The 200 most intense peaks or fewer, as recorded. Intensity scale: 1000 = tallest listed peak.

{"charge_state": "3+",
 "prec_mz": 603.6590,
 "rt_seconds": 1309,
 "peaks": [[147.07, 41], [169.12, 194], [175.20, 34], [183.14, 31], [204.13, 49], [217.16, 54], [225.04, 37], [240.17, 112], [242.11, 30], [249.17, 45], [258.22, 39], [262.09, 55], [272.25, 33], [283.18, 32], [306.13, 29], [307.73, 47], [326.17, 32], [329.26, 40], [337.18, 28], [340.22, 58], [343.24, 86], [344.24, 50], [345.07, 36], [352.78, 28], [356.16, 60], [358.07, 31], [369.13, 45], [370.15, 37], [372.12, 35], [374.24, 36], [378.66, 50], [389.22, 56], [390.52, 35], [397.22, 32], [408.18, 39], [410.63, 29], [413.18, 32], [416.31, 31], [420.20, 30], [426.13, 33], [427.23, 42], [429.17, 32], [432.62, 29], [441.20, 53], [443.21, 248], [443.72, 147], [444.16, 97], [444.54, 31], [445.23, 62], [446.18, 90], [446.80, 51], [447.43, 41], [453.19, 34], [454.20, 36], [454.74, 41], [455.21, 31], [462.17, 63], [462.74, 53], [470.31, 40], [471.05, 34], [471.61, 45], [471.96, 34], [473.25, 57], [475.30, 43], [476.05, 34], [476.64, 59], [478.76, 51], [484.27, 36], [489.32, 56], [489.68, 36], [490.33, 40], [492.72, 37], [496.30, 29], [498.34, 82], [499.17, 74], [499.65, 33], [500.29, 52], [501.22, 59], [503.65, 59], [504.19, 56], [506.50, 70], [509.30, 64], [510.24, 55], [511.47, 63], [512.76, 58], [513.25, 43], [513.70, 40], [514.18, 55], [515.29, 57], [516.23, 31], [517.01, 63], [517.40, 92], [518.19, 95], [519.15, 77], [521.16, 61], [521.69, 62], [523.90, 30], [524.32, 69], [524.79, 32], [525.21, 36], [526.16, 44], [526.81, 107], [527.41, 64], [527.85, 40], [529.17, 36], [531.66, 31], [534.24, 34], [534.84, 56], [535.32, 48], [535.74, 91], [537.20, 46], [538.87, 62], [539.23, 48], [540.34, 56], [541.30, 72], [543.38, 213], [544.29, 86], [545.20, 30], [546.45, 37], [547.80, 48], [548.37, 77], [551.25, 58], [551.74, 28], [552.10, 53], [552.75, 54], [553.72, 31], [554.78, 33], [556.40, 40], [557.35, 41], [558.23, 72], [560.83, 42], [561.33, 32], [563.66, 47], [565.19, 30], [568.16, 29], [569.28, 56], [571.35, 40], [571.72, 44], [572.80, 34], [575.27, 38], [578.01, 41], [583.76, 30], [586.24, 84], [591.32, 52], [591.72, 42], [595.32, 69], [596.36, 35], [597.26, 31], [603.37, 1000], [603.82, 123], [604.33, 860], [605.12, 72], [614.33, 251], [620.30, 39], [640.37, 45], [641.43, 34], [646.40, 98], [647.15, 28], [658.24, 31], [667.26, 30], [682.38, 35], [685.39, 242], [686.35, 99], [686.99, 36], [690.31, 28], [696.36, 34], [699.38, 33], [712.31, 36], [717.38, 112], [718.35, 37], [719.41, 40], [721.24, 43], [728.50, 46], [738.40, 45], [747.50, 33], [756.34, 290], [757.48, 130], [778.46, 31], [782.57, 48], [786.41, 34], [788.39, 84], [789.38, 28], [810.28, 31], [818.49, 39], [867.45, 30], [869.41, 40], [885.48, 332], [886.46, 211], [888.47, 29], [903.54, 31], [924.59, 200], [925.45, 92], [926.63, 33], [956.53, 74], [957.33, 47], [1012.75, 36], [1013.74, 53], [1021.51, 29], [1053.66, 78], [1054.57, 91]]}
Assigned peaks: y1 = 147.07 | y2 = 204.13 | y4 = 389.22 | y10++ = 443.21 | b13++ = 511.47 | y6 = 517.40 | y12++ = 527.41 | b7 = 543.38 | b7 iso1 = 544.29 | b8 = 614.33 | y7 = 646.40 | b9 = 685.39 | b9 iso1 = 686.35 | y8 = 717.38 | y8 iso1 = 718.35 | b10 = 756.34 | b10 iso1 = 757.48 | y10 = 885.48 | y10 iso1 = 886.46 | b12 = 924.59 | b12 iso1 = 925.45 | y11 = 956.53 | y12 = 1053.66
Matches: {"KSGGAAAAAAPAPAAEAGGKGK": "high"}
Modifications: none
Chemical formula: C76H129N25O26
Monoisotopic mass: 1807.9541 Da
Precursor mass error: +0.6 ppm
Intensity explained: 24%
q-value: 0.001
From protein: Uncharacterized protein (CHLRE_06g273600v5, A8HVK4)
Protein's organism: Chlamydomonas reinhardtii
Order not shown by the fragments: K1-A7, A17-G18, G19-K20

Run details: The biological material was derived from Chlamydomonas reinhardtii. The protein sample was treated with trypsin for digestion. MS used: Orbitrap Fusion Lumos. Fragment m/z values are accurate only to about 0.5.